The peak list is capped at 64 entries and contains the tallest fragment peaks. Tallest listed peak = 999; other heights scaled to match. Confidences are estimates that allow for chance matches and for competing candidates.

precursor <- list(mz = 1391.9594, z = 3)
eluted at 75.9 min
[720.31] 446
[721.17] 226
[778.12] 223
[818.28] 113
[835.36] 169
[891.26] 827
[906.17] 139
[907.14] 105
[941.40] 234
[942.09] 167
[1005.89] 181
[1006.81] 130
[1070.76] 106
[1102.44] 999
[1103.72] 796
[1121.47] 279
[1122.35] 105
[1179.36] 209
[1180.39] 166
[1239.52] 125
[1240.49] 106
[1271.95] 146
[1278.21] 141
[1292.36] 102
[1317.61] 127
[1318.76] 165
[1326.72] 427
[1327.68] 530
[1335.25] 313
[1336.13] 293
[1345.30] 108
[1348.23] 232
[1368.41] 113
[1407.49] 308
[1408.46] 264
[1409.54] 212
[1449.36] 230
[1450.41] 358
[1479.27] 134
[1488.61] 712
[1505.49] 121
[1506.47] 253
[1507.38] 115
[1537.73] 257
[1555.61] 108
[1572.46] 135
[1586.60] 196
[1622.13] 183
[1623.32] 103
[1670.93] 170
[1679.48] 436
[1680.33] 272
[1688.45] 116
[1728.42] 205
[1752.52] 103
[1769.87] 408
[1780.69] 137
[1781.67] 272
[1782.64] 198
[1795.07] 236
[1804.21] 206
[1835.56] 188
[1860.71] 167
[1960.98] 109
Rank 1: (+229.16)-QISYNC(+57.02)S(+79.97)DLDQSNVTEETPEGEEHPVADTENK(+229.16)
Probability: 45%
Runners-up: (+229.16)-QIS(+79.97)YNC(+57.02)SDLDQSNVTEETPEGEEHPVADTENK(+229.16) (confidence 45%)
Localization is not certain.
Measured neutral mass: 4172.856 Da
Identified fragments for the leading candidate:
  720.31 y(4)
  818.28 b(5)-NH3 or y(5)-NH3
  835.36 y(5) or b(5)
  891.26 y(14) 2+
  906.17 y(6)
  941.40 y(15) 2+
  1005.89 y(16) 2+
  1070.76 y(17) 2+
  1102.44 y(8)
  1121.47 y(18) 2+
  1179.36 b(8)-H3PO4
  1180.39 b(8)-H3PO4 13C
  1239.52 y(9)
  1240.49 y(9) 13C
  1292.36 b(9)-H3PO4
  1335.25 y(22) 2+
  1368.41 y(10)
  1407.49 b(10)-H3PO4
  1408.46 b(10)-H3PO4 13C
  1449.36 y(24) 2+
  1505.49 b(10)
  1506.47 y(25) 2+
  1780.69 y(14)

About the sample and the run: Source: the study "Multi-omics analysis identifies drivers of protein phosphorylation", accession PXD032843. Source organism: Mus musculus. Conditions of this sample: strain: Collaborative Cross strains (mixed in multiplex); material: liver; treatment: fasted 6 hours; extract: Fe-NTA phosphopeptide enrichment; multiplexed samples: male and female mice of 58 Collaborative Cross strains plus pooled reference. The digestion used trypsin. The fragments were produced by CID. Fragments were measured at unit resolution, so match them within 0.5 m/z.